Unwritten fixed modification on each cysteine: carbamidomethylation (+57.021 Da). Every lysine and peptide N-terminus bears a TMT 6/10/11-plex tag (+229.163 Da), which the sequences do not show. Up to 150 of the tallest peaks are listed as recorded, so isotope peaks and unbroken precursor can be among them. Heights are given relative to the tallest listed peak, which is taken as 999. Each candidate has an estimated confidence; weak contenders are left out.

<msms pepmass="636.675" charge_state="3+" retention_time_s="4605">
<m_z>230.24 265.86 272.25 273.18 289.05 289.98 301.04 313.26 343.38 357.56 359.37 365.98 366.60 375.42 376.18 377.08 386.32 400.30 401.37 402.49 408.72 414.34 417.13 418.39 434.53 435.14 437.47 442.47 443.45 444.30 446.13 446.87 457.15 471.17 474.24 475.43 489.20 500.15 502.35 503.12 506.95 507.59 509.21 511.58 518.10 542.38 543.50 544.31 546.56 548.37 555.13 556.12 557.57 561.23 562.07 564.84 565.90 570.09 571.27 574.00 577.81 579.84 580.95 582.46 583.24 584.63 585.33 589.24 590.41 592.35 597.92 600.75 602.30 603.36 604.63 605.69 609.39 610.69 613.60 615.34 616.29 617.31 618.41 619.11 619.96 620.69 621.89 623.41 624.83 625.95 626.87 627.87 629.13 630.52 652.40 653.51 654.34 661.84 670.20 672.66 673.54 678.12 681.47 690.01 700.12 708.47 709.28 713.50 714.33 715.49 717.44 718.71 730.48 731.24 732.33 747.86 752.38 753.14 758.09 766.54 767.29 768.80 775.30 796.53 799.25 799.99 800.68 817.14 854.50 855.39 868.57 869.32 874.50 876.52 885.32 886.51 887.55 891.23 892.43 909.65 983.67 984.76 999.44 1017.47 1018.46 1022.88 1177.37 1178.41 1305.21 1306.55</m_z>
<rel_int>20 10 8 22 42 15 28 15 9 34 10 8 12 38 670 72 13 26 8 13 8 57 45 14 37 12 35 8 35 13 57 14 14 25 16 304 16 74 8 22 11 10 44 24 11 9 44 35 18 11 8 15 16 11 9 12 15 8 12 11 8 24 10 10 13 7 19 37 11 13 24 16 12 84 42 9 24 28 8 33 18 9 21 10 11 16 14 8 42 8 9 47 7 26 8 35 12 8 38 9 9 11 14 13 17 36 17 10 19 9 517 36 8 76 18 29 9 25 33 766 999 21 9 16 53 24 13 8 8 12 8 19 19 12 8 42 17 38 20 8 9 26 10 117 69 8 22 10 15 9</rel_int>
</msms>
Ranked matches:
1. LAGAQESMCQQVK (99%)
Calculated monoisotopic mass: 1907.0010 Da | Share of listed intensity explained: 51% | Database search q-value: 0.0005 | Source protein: Huntingtin-interacting protein 1 (Hip1, Q8VD75) | Position in protein: 597-609 | Protein's organism: Mus musculus | Observed mass: 1907.003 Da
Fragment assignments: 376.18 (y1), 475.43 (y2), 603.36 (y3), 747.86 (y11^2), 414.34 (b2), 471.17 (b3), 670.20 (b5), 799.25 (b6), 400.30 (b6^2), 886.51 (b7), 1017.47 (b8), 509.21 (b8^2), 1177.37 (b9), 589.24 (b9^2), 717.44 (b11^2), 767.29 (b12^2), 377.08 (y1 isotope), 887.55 (b7 isotope), 1018.46 (b8 isotope), 1178.41 (b9 isotope)

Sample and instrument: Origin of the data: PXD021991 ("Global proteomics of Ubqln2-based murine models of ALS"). Organisms in this study: Homo sapiens and Mus musculus. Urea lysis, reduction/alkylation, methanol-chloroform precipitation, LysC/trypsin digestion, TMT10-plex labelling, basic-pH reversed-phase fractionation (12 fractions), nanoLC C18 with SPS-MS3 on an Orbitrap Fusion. The digest was prepared with trypsin. Peptides were fragmented with CID. Low-resolution MS/MS; allow 0.5 m/z on fragment masses.